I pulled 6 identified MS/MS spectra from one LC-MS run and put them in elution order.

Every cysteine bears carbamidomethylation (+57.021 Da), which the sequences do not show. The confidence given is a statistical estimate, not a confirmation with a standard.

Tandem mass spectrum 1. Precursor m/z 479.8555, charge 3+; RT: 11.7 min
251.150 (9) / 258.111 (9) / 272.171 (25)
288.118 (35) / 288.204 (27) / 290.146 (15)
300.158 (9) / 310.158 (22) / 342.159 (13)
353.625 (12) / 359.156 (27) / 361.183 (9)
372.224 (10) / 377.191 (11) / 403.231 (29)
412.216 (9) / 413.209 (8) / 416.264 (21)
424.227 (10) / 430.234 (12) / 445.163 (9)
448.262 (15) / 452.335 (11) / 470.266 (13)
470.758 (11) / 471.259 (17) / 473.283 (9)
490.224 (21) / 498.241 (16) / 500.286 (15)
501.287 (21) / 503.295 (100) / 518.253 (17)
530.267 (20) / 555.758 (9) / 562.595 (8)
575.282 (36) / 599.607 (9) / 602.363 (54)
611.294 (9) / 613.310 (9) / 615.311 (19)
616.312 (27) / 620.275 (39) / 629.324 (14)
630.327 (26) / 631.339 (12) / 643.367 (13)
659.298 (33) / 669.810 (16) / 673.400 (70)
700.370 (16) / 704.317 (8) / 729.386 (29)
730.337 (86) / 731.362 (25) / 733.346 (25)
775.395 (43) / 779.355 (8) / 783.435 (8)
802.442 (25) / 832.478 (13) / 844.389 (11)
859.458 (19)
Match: CFHECEGDLDR
How sure: good, 90%
Other contenders: -
Precursor mass error: -0.2 ppm
Intensity explained: 8%
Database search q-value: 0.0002
Order taken from the database: C1-H3, E4-C5, D10-R11
Marked peaks: y5 = 575.28; y3 = 403.23; y4 = 518.25; y2 = 290.15; b3 = 445.16; y6 = 704.32
Probably mixed in: TGEAVSGALR/2 at m/z 480.76, with b3 = 288.12; y2 = 288.20; b4 = 359.16; y4 = 416.26; y5 = 503.30; y6 = 602.36; y7 = 673.40; y8 = 802.44; y9 = 859.46

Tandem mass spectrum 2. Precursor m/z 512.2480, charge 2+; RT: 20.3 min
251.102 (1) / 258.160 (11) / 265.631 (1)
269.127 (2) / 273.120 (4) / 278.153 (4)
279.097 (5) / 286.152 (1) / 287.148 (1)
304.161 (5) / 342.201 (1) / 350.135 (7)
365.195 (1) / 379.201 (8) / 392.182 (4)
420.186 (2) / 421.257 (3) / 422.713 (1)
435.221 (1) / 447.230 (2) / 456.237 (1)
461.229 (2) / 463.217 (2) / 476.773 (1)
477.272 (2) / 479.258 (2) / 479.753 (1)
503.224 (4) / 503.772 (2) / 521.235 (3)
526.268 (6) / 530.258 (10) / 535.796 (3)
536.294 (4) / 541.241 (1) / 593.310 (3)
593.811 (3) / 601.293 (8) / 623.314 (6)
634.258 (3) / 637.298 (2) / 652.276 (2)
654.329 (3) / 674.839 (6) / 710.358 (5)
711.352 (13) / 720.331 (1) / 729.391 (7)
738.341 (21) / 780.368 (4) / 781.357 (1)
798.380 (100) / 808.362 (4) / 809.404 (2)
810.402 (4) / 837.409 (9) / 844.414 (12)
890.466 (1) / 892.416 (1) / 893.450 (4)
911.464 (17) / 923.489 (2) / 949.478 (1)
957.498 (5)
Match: WVDSDFVR
How sure: good, 90%
Other contenders: -
Precursor mass error: -0.7 ppm
Intensity explained: 14%
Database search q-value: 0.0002
Order taken from the database: S4-D5, F6-R8
Marked peaks: y6 = 738.34; a2 = 258.16; y7 = 837.41; y5 = 623.31; y3 = 421.26; y6-H2O = 720.33; b2 = 286.15
Probably mixed in: LLSGQFTMK/2 at m/z 512.78, with y2 = 278.15; y3 = 379.20; y4 = 526.27; y5 = 654.33; y6 = 711.35; y7 = 798.38; y8 = 911.46

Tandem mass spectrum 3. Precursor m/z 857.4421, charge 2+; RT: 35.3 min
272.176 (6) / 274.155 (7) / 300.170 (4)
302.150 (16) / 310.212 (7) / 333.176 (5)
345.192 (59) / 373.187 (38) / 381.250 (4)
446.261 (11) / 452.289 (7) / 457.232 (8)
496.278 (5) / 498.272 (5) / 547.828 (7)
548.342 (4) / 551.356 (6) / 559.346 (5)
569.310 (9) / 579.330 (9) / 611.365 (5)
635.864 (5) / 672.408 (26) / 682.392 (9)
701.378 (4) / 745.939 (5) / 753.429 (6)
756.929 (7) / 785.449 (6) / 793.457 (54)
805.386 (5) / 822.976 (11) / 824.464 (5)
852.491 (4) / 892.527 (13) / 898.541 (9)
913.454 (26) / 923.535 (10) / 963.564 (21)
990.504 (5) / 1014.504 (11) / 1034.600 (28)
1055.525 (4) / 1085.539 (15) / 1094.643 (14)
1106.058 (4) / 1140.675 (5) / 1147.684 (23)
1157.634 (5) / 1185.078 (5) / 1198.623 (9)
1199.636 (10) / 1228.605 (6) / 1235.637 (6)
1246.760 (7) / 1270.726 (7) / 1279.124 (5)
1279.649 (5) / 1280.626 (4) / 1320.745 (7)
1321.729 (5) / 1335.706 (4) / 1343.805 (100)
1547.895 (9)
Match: MDFPEPVIDIAIEPK
How sure: good, 90%
Other contenders: -
Precursor mass error: +0.1 ppm
Intensity explained: 6%
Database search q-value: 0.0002
Order taken from the database: M1-F3, P4-E5, P6-V7, D9-A11, I12-K15
Marked peaks: y10 = 1094.64; y8 = 898.54; y10²⁺ = 547.83; y12 = 1320.75; b11 = 1228.61; y7 = 785.45

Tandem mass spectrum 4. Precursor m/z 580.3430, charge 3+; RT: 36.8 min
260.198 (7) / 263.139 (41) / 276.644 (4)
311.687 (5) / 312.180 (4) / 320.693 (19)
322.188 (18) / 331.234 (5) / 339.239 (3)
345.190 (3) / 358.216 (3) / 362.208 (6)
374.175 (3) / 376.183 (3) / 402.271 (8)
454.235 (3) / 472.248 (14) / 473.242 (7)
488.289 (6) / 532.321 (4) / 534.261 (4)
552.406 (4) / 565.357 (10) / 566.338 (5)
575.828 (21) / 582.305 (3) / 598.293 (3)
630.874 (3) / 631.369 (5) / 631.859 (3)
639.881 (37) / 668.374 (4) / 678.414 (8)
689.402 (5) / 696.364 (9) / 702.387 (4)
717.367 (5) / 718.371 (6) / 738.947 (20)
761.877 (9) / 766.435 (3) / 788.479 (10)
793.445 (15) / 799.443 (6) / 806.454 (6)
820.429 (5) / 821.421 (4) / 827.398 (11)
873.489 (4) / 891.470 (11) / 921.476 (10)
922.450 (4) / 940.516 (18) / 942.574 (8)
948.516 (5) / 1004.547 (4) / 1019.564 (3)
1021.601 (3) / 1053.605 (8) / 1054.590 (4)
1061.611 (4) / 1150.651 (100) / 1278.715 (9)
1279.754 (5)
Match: YVVVKPIFDLYAAIK
How sure: firm, 99%
Other contenders: -
Precursor mass error: +0.1 ppm
Intensity explained: 56%
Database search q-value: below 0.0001
Order taken from the database: L10-Y11, I14-K15
Marked peaks: y10 = 1150.65; b2 = 263.14; y11²⁺ = 639.88; y10²⁺ = 575.83; y13²⁺ = 738.95; y8 = 940.52; y7 = 793.45; y14²⁺ = 788.48; y4 = 402.27; y9 = 1053.61; y6 = 678.41; y2 = 260.20; int(PIFD) = 473.24; b3 = 362.21; y11-NH3²⁺ = 631.37; y12²⁺ = 689.40; y3 = 331.23; b9 = 1061.61; y11-H2O²⁺ = 630.87; int(KPI) = 339.24; int(PIF) = 358.22
Probably mixed in: AGTKNPVMMLDEIDKLGADFR/4 at m/z 581.05, with y2 = 322.19; b5 = 472.25; b7 = 668.37; y7 = 806.45; y8 = 921.48

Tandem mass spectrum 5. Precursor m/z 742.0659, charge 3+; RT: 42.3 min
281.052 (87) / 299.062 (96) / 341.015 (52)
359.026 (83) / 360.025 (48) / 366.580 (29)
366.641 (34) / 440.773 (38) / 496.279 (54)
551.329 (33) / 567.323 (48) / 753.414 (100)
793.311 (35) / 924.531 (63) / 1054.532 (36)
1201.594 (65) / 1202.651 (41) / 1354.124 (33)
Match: LLQNVAVDAVFDSVSVATTFK
How sure: good, 90%
Other contenders: -
Precursor mass error: -1.3 ppm
Intensity explained: 41%
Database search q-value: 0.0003
Order taken from the database: L1-A9, D12-V14, S15-V16, T18-K21
Marked peaks: y7 = 753.41; y11 = 1201.59; b9 = 924.53; y4 = 496.28; y5 = 567.32; y10 = 1054.53; b5-NH3 = 551.33

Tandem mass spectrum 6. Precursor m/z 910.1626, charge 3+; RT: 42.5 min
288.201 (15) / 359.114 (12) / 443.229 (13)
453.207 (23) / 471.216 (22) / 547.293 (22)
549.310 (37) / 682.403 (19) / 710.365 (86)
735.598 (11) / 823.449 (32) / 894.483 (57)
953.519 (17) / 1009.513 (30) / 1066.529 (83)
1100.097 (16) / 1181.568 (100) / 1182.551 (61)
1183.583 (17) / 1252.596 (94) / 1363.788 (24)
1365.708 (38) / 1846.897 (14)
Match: GEGAGVAVLKPLSLALADGDAIYCVIR
How sure: good, 90%
Other contenders: -
Precursor mass error: +1.1 ppm
Intensity explained: 78%
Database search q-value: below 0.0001
Order taken from the database: G1-V6, A7-A15, C24-V25, I26-R27
Marked peaks: y10 = 1181.57; y11 = 1252.60; y5 = 710.37; y9 = 1066.53; y7 = 894.48; y12 = 1365.71; y6 = 823.45; y8 = 1009.51; b15 = 1363.79; b6-H2O = 453.21; y4 = 547.29; b6 = 471.22; b15²⁺ = 682.40; b21²⁺ = 953.52; y2 = 288.20

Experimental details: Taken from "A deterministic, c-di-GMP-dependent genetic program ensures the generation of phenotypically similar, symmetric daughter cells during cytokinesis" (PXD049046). The sample under study is from Myxococcus xanthus. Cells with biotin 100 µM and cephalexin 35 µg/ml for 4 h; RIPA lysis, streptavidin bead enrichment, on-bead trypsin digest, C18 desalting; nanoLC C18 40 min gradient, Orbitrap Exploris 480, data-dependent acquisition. Conditions of this sample: material: cells; treatment: biotin 100 µM and cephalexin 35 µg/ml; time: 4 h; medium: 1% CTT liquid medium; extract: streptavidin enrichment of biotinylated proteins, on-bead tryptic digest. Digestion protease: trypsin. Fragmentation was carried out by HCD, with Orbitrap Exploris 480 as the instrument.